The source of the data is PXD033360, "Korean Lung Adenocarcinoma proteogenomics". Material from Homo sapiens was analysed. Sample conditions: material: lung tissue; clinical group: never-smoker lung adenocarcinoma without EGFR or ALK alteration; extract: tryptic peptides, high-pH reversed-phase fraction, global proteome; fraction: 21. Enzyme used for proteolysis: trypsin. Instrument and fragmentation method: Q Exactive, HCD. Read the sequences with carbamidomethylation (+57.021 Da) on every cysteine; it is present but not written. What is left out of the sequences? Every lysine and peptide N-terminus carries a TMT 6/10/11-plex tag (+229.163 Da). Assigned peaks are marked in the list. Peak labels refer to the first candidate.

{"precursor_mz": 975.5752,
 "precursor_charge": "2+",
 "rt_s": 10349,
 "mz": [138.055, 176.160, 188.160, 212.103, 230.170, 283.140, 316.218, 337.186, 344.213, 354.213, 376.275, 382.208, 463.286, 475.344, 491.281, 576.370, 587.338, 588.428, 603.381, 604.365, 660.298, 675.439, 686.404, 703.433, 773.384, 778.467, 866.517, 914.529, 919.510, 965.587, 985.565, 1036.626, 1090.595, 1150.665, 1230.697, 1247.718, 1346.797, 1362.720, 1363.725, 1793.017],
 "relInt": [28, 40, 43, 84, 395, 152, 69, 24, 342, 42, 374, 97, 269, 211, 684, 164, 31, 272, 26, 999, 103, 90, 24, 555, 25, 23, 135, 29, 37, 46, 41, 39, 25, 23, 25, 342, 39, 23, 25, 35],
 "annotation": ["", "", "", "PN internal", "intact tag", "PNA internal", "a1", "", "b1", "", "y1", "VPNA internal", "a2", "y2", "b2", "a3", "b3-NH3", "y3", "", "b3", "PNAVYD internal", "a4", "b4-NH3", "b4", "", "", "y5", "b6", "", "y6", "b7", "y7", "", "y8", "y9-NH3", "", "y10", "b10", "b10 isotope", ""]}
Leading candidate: NFLVPNAVYDIVK (prob. 0.99)
Modifications: only the fixed ones | Matched intensity: 89% | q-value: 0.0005 | From protein: Erlin-2 (ERLIN2, O94905) | Protein positions: 93-105 | Species: Homo sapiens | Measured neutral mass: 1949.136 Da | Peptide ends: one end was not made by the enzyme | Residues the ladder does not order: Y9-D10